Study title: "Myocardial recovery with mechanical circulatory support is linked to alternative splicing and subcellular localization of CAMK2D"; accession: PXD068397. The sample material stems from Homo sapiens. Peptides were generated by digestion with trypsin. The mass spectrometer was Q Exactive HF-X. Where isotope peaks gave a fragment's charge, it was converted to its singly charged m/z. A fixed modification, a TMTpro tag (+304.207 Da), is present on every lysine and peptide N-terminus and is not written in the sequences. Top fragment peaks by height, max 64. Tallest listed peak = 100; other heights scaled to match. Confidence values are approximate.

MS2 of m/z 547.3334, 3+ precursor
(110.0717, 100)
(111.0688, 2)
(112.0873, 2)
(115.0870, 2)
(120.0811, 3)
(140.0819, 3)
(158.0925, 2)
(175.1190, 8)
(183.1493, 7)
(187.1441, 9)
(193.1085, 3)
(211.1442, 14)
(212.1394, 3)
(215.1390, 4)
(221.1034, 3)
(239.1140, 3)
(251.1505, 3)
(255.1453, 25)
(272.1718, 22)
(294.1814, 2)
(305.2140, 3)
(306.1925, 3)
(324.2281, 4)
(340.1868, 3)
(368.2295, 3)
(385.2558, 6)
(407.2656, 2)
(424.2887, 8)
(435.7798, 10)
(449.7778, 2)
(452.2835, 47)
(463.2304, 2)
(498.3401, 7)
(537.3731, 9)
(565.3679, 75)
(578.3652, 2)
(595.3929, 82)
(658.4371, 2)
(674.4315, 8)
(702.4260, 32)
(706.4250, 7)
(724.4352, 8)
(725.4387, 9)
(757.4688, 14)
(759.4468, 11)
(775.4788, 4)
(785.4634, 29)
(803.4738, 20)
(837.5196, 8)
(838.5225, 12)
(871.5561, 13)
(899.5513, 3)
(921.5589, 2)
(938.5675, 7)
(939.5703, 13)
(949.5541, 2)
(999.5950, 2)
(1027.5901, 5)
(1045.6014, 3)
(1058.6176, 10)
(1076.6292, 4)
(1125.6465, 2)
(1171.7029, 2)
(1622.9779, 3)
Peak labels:
175.1190	y(1) +R
272.1718	y(2) +P
385.2558	y(3) +I
498.3401	y(4) +L
595.3929	y(5) +P
724.4352	y(6) +E
837.5196	y(7) +L
938.5675	y(8) +T
452.2835	b(1) +F
565.3679	b(2) +L
702.4260	b(3) +H
803.4738	b(4) +T
1045.6014	b(6) +LE
158.0925	y(1)-NH3
255.1453	y(2)-NH3
368.2295	y(3)-NH3
578.3652	y(5)-NH3
706.4250	y(6)-H2O
785.4634	b(4)-H2O
449.7778	b(5)-H2O++
1027.5901	b(6)-H2O
424.2887	a(1)
537.3731	a(2)
674.4315	a(3)
775.4788	a(4)
183.1493	internal-PL-CO
187.1441	internal-TL-CO
211.1442	internal-PL
215.1390	internal-TL
221.1034	internal-HT-H2O
239.1140	internal-HT
251.1505	internal-LH
324.2281	internal-PLI
340.1868	internal-LEP
110.0717	immonium H
112.0873	immonium R-NH3
120.0811	immonium F
305.2140	whole tag
Call: FLHTLEPLIPR (99%)
Formula: C72[13C]7H127N17[15N]2O18 | Calculated mass: 1638.9782 Da | Precursor error: +0.1 ppm | Share of listed intensity explained: 81% | Bond coverage: 10 of 10 | Protein match: Scaffold protein ILK (ILK, Q13418) | Order not shown by the fragments: none